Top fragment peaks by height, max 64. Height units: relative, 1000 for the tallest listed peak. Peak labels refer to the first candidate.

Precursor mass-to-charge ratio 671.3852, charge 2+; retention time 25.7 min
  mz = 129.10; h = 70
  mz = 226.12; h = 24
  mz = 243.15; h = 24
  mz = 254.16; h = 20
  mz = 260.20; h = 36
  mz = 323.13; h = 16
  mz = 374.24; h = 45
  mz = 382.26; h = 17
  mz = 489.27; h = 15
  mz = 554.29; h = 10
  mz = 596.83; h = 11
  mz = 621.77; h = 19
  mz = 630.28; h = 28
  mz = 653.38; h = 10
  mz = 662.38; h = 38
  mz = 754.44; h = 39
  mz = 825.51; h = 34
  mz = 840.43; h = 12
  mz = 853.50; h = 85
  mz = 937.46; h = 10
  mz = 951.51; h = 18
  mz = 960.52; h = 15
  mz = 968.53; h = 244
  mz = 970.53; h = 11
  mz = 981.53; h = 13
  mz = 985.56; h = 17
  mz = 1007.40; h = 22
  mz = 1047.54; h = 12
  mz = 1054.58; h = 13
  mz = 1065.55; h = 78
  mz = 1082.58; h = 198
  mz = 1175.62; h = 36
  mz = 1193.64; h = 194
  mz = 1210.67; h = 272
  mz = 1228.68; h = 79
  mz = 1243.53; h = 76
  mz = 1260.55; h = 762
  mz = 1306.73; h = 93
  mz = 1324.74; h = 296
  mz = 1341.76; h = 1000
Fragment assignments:
mz,ion
260.20,y2 +KL
374.24,y3 +N
489.27,y4 +D
960.52,y9
382.26,b3 +KPR
754.44,b7
853.50,b8 +V
968.53,b9 +D
1082.58,b10 +N
1210.67,b11 +K
951.51,b9-NH3
1065.55,b10-NH3
1193.64,b11-NH3
596.83,b11-H2O++
825.51,a8
1054.58,a10
662.38,precursor-H2O++
1341.76,precursor
226.12,internal-PAG
Proposed peptide: KPRPAGFVDNKL, very strong
Elemental formula: C61H100N18O16 | Bonds covered: 6 of 11 | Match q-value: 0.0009 | Protein: Nuclear valosin-containing protein-like (NVL, O15381) | Protein positions: 2-13 | Species: Homo sapiens | Neutral mass: 1340.756 Da | Stretches of unproven order: K1-R3, P4-F7

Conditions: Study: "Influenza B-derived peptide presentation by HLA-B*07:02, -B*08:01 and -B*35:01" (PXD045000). Sample species: Homo sapiens. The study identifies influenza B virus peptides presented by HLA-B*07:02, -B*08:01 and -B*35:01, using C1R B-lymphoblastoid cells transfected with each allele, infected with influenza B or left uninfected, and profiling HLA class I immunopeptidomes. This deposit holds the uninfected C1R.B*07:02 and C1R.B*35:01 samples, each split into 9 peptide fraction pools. Cryomilled cell lysis, HLA-I immunoaffinity purification with W6/32, acid elution, RP-HPLC fractionation pooled into 9 pools, iRT peptides spiked; DDA LC-MS/MS on Q Exactive Plus. Recorded for this sample: strain: C1R.B*07:02; material: B-lymphoblastoid cells; genotype: transfected with HLA-B*07:02; treatment: uninfected; extract: HLA class I peptides immunopurified with W6/32 antibody; fraction: pool 4. The samples were not digested with a protease.